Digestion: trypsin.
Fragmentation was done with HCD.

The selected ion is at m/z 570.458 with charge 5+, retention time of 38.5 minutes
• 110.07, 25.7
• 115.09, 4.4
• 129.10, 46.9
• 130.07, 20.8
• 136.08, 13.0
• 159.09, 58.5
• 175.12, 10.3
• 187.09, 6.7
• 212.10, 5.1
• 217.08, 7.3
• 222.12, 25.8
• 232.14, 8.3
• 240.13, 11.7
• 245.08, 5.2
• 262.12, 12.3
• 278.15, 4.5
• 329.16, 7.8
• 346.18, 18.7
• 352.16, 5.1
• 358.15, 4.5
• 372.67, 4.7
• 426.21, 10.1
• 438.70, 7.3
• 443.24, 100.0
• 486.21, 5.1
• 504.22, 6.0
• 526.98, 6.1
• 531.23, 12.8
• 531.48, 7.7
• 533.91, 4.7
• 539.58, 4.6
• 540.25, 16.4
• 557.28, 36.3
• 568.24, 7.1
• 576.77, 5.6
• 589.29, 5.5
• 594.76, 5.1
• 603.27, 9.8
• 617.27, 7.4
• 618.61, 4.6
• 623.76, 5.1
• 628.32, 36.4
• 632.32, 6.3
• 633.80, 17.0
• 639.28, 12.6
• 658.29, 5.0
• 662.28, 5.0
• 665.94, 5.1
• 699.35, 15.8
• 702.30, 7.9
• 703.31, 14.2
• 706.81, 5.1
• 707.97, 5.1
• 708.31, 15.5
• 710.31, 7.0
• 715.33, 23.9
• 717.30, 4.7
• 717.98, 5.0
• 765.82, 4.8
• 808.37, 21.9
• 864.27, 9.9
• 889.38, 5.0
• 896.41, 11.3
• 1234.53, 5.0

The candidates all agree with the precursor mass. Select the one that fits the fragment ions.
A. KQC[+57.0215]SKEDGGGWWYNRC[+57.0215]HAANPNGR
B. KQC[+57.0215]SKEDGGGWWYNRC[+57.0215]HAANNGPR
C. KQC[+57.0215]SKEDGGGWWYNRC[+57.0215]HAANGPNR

Answer: A

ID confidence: 99%
Fragment assignments:
m/z 110.07: Imm-H
m/z 136.08: Imm-Y
m/z 159.09: Imm-W
m/z 175.12: y1+
m/z 212.10: int NP
m/z 217.08: int ED-CO
m/z 222.12: y4++
m/z 232.14: y2+
m/z 240.13: b2-NH3+
m/z 245.08: int ED
m/z 329.16: y3-NH3+
m/z 346.18: y3+
m/z 358.15: int GGGW
m/z 372.67: b6-NH3++
m/z 426.21: y4-NH3+
m/z 438.70: b7++
m/z 443.24: y4+
m/z 486.21: b4-H2O+
m/z 504.22: b4+
m/z 540.25: y5-NH3+
m/z 557.28: y5+
m/z 576.77: y10++
m/z 617.27: b11++
m/z 628.32: y6+
m/z 632.32: b5+
m/z 633.80: y11++
m/z 639.28: y16+++
m/z 658.29: y17+++
m/z 699.35: y7+
m/z 706.81: y12-NH3++
m/z 710.31: b12++
m/z 715.33: y12++
m/z 717.30: b17+++
m/z 808.37: y13++